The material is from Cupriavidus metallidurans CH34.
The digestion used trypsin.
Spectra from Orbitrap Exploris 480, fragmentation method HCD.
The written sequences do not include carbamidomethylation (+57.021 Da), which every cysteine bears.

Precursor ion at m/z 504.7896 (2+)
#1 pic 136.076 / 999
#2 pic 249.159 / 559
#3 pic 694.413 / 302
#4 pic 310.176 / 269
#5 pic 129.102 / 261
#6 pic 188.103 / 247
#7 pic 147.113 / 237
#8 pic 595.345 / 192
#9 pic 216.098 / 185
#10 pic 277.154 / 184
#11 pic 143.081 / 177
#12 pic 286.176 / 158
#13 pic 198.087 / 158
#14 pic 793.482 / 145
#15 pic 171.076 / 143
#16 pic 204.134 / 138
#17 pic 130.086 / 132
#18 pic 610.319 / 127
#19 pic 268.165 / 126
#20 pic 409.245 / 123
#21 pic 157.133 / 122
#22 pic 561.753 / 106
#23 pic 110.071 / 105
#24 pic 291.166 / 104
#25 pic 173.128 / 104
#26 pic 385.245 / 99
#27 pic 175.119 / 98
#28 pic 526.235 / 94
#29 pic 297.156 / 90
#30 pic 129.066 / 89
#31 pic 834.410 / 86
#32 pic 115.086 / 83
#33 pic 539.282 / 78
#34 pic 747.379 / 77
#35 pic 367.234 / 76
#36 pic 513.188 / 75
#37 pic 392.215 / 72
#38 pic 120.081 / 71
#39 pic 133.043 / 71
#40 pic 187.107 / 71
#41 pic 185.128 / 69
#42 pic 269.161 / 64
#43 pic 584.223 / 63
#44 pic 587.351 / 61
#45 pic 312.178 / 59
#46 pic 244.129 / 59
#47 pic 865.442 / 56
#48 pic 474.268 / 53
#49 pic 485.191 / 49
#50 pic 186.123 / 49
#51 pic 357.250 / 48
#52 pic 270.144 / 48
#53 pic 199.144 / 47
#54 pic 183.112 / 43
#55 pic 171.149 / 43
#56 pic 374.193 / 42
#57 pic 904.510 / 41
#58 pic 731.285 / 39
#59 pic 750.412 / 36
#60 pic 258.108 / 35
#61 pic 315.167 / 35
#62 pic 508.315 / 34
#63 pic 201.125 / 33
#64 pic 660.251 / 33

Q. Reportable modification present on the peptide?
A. No.

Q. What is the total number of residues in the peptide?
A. Its length is 9 residues.

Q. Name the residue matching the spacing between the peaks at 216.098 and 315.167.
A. For a gap of 99.069, the match is valine (V), with residue mass 99.068.

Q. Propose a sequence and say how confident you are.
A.
  NTVVSVVYK: 0.99

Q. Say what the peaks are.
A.
129.10	y(1)-H2O
130.09	y(1)-NH3
136.08	imm. Y
147.11	y(1)
171.15	VV-CO internal
173.13	TV-CO internal
183.11	TV-H2O internal
187.11	VS internal
188.10	a(2)
198.09	b(2)-H2O
199.14	VV internal
201.13	TV internal
216.10	b(2)
268.17	VVS-H2O internal
286.18	VVS internal
297.16	b(3)-H2O
310.18	y(2)
315.17	b(3)
385.25	VVSV internal
392.22	y(3)-NH3
409.25	y(3)
508.32	y(4)
595.35	y(5)
694.41	y(6)
793.48	y(7)
Looks chimeric with: AADYLEVAR/2 at m/z 504.26, with b(2) 143.08, y(1) 175.12, b(3) 258.11, y(4) 474.27, y(5) 587.35, y(6) 750.41, y(7) 865.44